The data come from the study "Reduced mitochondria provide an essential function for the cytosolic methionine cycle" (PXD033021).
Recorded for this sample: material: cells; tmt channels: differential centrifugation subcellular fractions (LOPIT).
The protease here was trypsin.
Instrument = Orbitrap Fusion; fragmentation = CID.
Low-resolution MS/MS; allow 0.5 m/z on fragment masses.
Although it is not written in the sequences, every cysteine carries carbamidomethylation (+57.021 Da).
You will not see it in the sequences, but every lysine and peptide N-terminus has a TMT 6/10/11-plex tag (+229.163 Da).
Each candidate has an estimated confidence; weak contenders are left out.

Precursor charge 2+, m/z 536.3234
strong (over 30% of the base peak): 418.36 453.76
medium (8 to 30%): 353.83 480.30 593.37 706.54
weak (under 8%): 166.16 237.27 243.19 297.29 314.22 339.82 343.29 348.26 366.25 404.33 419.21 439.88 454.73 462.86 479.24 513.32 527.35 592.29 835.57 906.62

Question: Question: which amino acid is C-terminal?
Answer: Phenylalanine, written F.

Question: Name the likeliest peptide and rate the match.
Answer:
  IHILEAF 99%

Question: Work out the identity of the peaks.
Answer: y1 (166.16), y2 (237.27), y3 (366.25), y4 (479.24), b1 (343.29), b2 (480.30), b3 (593.37), b4 (706.54), b4++ (353.83), b5 (835.57), b5++ (418.36), b6 (906.62), b6++ (453.76), y3-H2O (348.26), p-H2O++ (527.35)

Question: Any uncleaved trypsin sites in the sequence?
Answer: Missed cleavages: none.

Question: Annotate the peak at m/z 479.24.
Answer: Peak at m/z 479.24, assigned y4: the last 4 residues (LEAF), charge 1+.

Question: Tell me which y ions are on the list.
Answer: y1, y2, y3 and y4.